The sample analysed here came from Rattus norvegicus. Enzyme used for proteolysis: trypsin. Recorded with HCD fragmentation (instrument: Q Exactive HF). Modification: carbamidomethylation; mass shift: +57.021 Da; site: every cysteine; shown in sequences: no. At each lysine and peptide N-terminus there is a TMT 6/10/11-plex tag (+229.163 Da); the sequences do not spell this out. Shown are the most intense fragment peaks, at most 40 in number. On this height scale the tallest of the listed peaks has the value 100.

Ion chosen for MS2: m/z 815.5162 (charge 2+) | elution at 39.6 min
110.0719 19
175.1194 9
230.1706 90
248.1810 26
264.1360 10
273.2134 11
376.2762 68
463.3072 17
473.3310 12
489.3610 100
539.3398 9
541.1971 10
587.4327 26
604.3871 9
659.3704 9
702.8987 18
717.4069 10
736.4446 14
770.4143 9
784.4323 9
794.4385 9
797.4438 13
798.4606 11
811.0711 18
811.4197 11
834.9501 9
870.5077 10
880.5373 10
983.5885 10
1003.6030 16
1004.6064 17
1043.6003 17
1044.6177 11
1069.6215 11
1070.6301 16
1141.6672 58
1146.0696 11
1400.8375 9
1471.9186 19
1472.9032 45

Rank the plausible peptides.
KYYLDLK (almost certain, 99%)

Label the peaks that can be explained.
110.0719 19 unassigned
175.1194 9 unassigned
230.1706 90 cleaved tag
248.1810 26 unassigned
264.1360 10 unassigned
273.2134 11 unassigned
376.2762 68 y1
463.3072 17 unassigned
473.3310 12 unassigned
489.3610 100 y2
539.3398 9 unassigned
541.1971 10 unassigned
587.4327 26 b1
604.3871 9 y3
659.3704 9 unassigned
702.8987 18 unassigned
717.4069 10 unassigned
736.4446 14 unassigned
770.4143 9 unassigned
784.4323 9 unassigned
794.4385 9 unassigned
797.4438 13 unassigned
798.4606 11 unassigned
811.0711 18 unassigned
811.4197 11 unassigned
834.9501 9 unassigned
870.5077 10 unassigned
880.5373 10 y5
983.5885 10 unassigned
1003.6030 16 unassigned
1004.6064 17 unassigned
1043.6003 17 y6
1044.6177 11 unassigned
1069.6215 11 unassigned
1070.6301 16 unassigned
1141.6672 58 b5
1146.0696 11 unassigned
1400.8375 9 unassigned
1471.9186 19 unassigned
1472.9032 45 unassigned

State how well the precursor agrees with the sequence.
Computed m/z 815.5128, giving +4.2 ppm error.

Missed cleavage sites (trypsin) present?
The peptide has 1, after K1.

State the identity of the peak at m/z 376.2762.
The signal at m/z 376.2762 corresponds to y1, namely the last residue (K), charge 1+.

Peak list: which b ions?
b1 and b5.